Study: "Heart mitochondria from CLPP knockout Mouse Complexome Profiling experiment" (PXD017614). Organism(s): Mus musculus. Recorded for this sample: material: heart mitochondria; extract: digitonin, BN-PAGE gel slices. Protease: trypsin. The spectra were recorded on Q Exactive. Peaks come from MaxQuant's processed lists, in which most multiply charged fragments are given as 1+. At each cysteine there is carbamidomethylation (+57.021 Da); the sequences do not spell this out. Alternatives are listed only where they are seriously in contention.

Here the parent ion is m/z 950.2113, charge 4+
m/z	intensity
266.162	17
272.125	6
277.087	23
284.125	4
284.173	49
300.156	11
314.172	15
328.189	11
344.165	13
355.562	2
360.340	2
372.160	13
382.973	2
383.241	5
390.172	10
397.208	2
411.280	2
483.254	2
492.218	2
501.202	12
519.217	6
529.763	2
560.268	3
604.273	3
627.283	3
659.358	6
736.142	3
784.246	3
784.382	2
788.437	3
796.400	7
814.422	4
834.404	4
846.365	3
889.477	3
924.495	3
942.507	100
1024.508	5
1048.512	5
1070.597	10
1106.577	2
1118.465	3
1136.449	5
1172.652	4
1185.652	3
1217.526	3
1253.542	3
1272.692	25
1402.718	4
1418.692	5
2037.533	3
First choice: EM[Oxidation]IESM[Oxidation]KEGSVVVDLAAEAGGNFETTKPGELYVHK
Match confidence: 90%
Elemental formula: C164H261N41O58S2
Precursor mass error: -0.4 ppm
Explained intensity: 78%
Cleavages seen: 11 of 34
Observed mass: 3796.816 Da
Residues whose order the peaks leave open: E1-M2, S5-V11, V12-A16, A17-E24, P28-G29, E30-Y32, H34-K35
Peak assignments: y2 284.173, y3 383.241, y6 788.437, y8 942.507, y9 1070.597, y11 1272.692, y19^2 1024.508, b2 277.087, b3 390.172, b4 519.217, b11 1253.542, b11^2 627.283, y2-H2O 266.162, y8-H2O 924.495, b3-H2O 372.160, b4-H2O 501.202, b10-H2O 1136.449, AAE internal 272.125, PGE internal 284.125, DLA internal 300.156, VVD internal 314.172, VDL internal 328.189, PGEL internal 397.208, ESM[Oxidation]K internal 492.218